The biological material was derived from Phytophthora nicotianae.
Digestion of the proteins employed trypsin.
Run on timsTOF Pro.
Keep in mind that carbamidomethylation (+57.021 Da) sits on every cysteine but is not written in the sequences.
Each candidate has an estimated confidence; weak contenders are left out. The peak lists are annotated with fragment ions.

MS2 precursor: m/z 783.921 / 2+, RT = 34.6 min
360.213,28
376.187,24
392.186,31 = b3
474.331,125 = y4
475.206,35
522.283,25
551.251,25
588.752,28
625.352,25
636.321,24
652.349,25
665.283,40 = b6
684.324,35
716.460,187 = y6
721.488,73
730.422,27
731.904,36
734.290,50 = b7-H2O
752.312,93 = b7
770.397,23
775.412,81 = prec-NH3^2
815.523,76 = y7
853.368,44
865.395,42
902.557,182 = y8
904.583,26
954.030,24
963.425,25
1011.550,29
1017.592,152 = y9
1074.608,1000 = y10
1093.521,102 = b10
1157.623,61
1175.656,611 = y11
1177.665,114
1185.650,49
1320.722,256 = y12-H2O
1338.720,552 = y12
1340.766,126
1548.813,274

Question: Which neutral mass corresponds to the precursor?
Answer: Using (m/z − 1.00728) × 2, the mass is 1565.827 Da.

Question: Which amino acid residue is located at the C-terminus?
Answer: Lysine, symbol K.

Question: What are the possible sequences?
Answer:
* DIYTGDSVEILTIK 99%

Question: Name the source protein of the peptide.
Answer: Proteasome subunit beta type-1 (AM587_10005246, W2GPM1), residues 220 to 233; the same sequence is also encoded elsewhere (other genes: 1).

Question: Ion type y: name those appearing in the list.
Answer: y4, y6, y7, y8, y9, y10, y11 and y12.

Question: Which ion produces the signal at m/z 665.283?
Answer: m/z 665.283 is labelled b6, which refers to the first 6 residues (DIYTGD), charge 1+.

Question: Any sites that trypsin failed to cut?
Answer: Missed cleavages: none.